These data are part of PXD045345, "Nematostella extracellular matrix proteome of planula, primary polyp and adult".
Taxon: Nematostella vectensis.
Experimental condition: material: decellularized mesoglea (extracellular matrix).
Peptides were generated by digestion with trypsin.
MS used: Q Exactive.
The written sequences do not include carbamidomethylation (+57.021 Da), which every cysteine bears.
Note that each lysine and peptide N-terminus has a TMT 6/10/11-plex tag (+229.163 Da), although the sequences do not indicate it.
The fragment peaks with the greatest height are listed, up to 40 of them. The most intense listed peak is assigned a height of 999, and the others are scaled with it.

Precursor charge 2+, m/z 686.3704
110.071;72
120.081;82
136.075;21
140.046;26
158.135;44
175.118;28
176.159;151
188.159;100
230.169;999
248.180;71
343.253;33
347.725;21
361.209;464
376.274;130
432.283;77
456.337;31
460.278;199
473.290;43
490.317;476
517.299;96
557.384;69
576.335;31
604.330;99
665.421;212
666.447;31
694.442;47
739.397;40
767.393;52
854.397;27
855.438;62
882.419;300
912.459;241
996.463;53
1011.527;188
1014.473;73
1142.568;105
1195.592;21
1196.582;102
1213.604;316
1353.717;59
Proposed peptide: MVGSYDNK
Confidence: 99%
Formula: C54[13C]8H100N12[15N]2O18S
Precursor mass error: -0.5 ppm
Intensity explained: 67%
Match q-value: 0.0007
From protein: cAMP-dependent protein kinase type II regulatory subunit (NEMVEDRAFT_v1g169332, A7SDH8)
Protein positions: 189-196
Taxon: Nematostella vectensis
What each peak is:
110.071;72 = none
120.081;82 = none
136.075;21 = Y immonium
140.046;26 = none
158.135;44 = none
175.118;28 = none
176.159;151 = none
188.159;100 = none
230.169;999 = intact tag
248.180;71 = none
343.253;33 = none
347.725;21 = none
361.209;464 = b1
376.274;130 = y1
432.283;77 = a2
456.337;31 = none
460.278;199 = b2
473.290;43 = y2-NH3
490.317;476 = y2
517.299;96 = b3
557.384;69 = none
576.335;31 = a4
604.330;99 = b4
665.421;212 = none
666.447;31 = none
694.442;47 = none
739.397;40 = a5
767.393;52 = b5
854.397;27 = none
855.438;62 = y5
882.419;300 = b6
912.459;241 = y6
996.463;53 = b7
1011.527;188 = y7
1014.473;73 = none
1142.568;105 = none
1195.592;21 = none
1196.582;102 = none
1213.604;316 = none
1353.717;59 = none